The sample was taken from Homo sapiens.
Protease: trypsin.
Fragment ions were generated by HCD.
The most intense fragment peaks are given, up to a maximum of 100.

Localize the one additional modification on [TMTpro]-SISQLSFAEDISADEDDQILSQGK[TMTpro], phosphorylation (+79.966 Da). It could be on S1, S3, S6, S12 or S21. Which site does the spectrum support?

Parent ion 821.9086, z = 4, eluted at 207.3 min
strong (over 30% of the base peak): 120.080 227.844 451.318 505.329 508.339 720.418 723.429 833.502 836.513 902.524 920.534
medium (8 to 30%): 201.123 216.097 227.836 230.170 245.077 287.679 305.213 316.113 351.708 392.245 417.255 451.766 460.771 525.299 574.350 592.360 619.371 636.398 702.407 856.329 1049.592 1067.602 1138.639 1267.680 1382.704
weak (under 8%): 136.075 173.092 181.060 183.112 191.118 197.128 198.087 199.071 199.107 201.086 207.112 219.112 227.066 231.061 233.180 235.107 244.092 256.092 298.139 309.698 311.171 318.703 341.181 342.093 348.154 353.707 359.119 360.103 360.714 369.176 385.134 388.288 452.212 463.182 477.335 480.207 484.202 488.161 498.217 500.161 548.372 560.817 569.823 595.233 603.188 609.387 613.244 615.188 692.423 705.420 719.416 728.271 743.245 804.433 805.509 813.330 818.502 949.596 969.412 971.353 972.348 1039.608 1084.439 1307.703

site: S12 | peptide: [TMTpro]-SISQLSFAEDIS[Phospho]ADEDDQILSQGK[TMTpro]. The ions b6 at 920.534, b7 at 1067.602 and b8 at 1138.639 fit S12 and not S6. When tested against b4 at 720.418, b5 at 833.502 and b6 at 920.534, the placement at S12 holds and the placement at S3 does not. Looking at y4 at 723.429, y5 at 836.513 and y6 at 949.596, the match is with S12, not with S21.

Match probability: 0.99
Identified fragments: 451.318 -> y1 +K[TMTpro]; 508.339 -> y2 +G; 636.398 -> y3 +Q; 318.703 -> y3++; 723.429 -> y4 +S; 836.513 -> y5 +L; 949.596 -> y6 +I; 1307.703 -> y9 +DDQ; 392.245 -> b1 +[TMTpro]-S; 505.329 -> b2 +I; 592.360 -> b3 +S; 720.418 -> b4 +Q; 833.502 -> b5 +L; 920.534 -> b6 +S; 1067.602 -> b7 +F; 1138.639 -> b8 +A; 1267.680 -> b9 +E; 1382.704 -> b10 +D; 619.371 -> y3-NH3; 705.420 -> y4-H2O; 353.707 -> y4-NH3++; 818.502 -> y5-H2O; 574.350 -> b3-H2O; 702.407 -> b4-H2O; 902.524 -> b6-H2O; 1049.592 -> b7-H2O; 477.335 -> a2; 692.423 -> a4; 805.509 -> a5; 1039.608 -> a7; 173.092 -> internal AE-CO; 183.112 -> internal IS-H2O; 191.118 -> internal FA-CO; 198.087 -> internal SQ-H2O; 201.086 -> internal AE; 201.123 -> internal IS; 207.112 -> internal SF-CO; 216.097 -> internal SQ; 219.112 -> internal FA; 227.066 -> internal ED-H2O; 231.061 -> internal DD; 235.107 -> internal SF; 244.092 -> internal DQ; 245.077 -> internal ED; 316.113 -> internal AED; 342.093 -> internal DED-H2O; 348.154 -> internal FAE; 359.119 -> internal DDQ; 360.103 -> internal DED; 463.182 -> internal FAED; 488.161 -> internal EDDQ; 120.080 -> imm(F); 305.213 -> cleaved tag